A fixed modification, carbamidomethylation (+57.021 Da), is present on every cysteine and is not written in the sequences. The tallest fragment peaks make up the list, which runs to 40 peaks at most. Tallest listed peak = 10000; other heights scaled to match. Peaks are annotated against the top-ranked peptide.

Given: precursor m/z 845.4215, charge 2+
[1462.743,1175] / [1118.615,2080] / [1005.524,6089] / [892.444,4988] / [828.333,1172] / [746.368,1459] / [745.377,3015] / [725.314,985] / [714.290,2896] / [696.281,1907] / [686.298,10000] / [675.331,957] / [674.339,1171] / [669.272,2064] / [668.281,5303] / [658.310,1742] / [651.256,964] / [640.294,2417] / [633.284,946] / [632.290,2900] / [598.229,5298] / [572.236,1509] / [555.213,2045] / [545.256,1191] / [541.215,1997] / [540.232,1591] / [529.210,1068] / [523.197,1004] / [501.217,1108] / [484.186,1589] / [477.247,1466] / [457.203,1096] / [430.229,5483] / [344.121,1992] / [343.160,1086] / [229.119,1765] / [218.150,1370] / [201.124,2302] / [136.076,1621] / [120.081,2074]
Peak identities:
218.15: y2
430.23: y4
545.26: y5
632.29: y6
745.38: y7
892.44: y8
1005.52: y9
1118.62: y10
674.34: y12(2+)
229.12: b2
343.16: b3
457.20: b4
572.24: b5
555.21: b5-NH3
668.28: b6-NH3
201.12: a2
344.12: int NND
120.08: imm. F
Top hit: VENNDILFLSDPDAK
ID confidence: near certain, 99%
Lower-ranked matches: none
Modifications: none | Elemental formula: C74H116N18O27 | Calculated mass: 1688.8257 Da | Matched intensity: 51% | Bonds covered: 11 of 14 | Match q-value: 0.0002 | Taxon: Aspergillus oryzae | Residues the ladder does not order: V1-E2, P12-D13, A14-K15

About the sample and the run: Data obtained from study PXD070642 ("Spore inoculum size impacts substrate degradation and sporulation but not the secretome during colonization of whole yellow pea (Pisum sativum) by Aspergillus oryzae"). The study's record names Lathyrus oleraceus and Aspergillus oryzae RIB40. Sample conditions: material: aqueous extract of colonized pea; time: 7 days; medium: whole yellow pea (solid-state fermentation). Proteolytic enzyme: trypsin. Measurements were performed with Orbitrap Exploris 480 as the instrument.